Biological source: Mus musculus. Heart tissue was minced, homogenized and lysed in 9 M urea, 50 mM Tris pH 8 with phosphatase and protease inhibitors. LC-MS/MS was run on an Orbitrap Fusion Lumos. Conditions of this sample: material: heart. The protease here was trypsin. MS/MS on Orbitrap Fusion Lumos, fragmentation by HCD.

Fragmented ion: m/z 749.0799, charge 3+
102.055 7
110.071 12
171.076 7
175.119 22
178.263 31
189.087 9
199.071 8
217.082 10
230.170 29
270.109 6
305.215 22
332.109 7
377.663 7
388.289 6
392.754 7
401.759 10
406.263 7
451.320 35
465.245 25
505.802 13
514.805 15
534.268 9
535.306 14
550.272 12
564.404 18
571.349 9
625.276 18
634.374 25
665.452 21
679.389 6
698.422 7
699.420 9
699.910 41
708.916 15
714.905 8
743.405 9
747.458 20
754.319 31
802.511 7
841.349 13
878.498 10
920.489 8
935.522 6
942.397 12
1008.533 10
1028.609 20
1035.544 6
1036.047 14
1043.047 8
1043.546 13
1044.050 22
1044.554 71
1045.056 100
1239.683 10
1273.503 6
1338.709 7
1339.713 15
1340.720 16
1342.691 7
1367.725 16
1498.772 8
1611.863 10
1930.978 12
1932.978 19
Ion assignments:
- 102.055: immonium E
- 175.119: y1
- 305.215: tag ion
- 406.263: b1
- 535.306: b2
- 550.272: y4
- 634.374: b3
- 743.405: precursor-NH3 3+
- 747.458: b4
- 878.498: b5
- 920.489: y13 2+
- 935.522: b6
- 1036.047: b13 2+
- 1239.683: y7
- 1367.725: y9
- 1498.772: y10
- 1611.863: y11
Proposed peptides:
- (tmtpro)-TEVLMGAQK(tmtpro)ENFNR - secure
Elemental formula: C85[13C]14H163N23[15N]4O29S
Error: -0.1 ppm
Matched intensity: 22%
Cleavages seen: 9 of 13
Protein match: Laminin subunit beta-2 (Lamb2, Q61292)
Protein positions: 1369-1382
Organism: Mus musculus
Residues the ladder does not order: Q8-E10, N11-N13